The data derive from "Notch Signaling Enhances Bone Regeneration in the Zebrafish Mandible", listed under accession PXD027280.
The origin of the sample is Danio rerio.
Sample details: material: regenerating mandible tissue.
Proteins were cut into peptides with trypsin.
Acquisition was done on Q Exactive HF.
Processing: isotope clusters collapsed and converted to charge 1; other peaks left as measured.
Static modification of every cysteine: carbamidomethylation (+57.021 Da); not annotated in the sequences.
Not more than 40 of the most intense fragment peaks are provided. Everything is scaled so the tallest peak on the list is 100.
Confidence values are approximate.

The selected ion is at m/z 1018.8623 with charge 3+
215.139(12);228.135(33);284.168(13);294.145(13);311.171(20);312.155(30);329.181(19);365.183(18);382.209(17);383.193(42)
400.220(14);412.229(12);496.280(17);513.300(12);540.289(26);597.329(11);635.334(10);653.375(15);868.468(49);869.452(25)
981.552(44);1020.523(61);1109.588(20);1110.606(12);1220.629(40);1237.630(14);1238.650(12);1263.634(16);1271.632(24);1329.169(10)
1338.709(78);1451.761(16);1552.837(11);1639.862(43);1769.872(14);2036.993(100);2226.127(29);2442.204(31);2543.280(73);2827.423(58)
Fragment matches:
mz,ion
284.168,y_2 +HK
412.229,y_3 +Q
540.289,y_4 +Q
653.375,y_5 +I
868.468,y_7 +SQ
981.552,y_8 +L
1109.588,y_9 +Q
1338.709,y_11 +TQ
1552.837,y_13 +TI
1639.862,y_14 +S
2226.127,y_19
1271.632,y_22^2 +TSQ
2827.423,y_25 +TAL
228.135,b_2 +QV
329.181,b_3 +T
400.220,b_4 +A
513.300,b_5 +L
1220.629,y_10-NH3
311.171,b_3-H2O
312.155,b_3-NH3
382.209,b_4-H2O
383.193,b_4-NH3
496.280,b_5-NH3
597.329,b_6-NH3
215.139,internal-LT
Ranking: {"QVTALTSQTENLESTITQQLSQIQQHK": "near certain, 99%"}
Mods: none
Molecular formula: C128H216N38O48
Calculated mass: 3053.5629 Da
Precursor error: +0.7 ppm
Cleavages seen: 15 of 26
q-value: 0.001
Residues whose order the peaks leave open: Q1-V2, T6-Q8, T9-E13, T15-I16, T17-Q18, S21-Q22, H26-K27